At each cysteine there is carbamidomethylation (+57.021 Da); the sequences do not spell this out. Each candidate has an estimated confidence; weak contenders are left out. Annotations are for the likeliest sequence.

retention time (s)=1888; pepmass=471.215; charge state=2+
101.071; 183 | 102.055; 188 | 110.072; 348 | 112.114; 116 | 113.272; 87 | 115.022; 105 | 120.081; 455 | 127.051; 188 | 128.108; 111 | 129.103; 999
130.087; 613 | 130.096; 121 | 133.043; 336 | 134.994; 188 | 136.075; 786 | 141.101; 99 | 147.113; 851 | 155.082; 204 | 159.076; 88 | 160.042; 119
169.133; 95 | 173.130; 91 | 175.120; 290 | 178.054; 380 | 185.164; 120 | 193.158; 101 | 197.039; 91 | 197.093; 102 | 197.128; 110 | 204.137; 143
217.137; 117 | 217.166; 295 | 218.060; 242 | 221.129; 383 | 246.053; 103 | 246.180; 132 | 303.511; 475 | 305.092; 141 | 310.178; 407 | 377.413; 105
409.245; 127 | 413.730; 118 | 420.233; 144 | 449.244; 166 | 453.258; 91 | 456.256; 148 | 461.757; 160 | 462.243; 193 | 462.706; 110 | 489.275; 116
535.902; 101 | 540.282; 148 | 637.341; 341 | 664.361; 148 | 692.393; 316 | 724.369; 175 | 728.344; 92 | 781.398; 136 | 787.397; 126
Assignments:
129.10 → y1-H2O+
147.11 → y1+
136.08 → imm(Y)
130.09 → y1-NH3+
310.18 → y2+
637.34 → y5+
133.04 → a1+
218.06 → b2+
724.37 → y6+
540.28 → y4+
305.09 → b3+
781.40 → y7+
409.25 → y3+
462.71 → parent-NH3++
Call: CGSPMVYK [almost certain]
PTMs: only the fixed ones
Elemental formula: C40H64N10O12S2
Explained intensity: 41%
Bonds covered: 7 of 7
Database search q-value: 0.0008
From protein: DNA topoisomerase 1 (topA, A0A3D9KJQ9)

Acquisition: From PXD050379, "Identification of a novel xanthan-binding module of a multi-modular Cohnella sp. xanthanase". Taxon: Cohnella sp. Sample conditions: strain: 56 VKM B-36720; genome: JAZDQE000000000; material: culture supernatant (secretome); extract: in-gel tryptic digest. Digestion was done with trypsin. The fragmentation method was HCD, and the measurements were made on Q Exactive HF.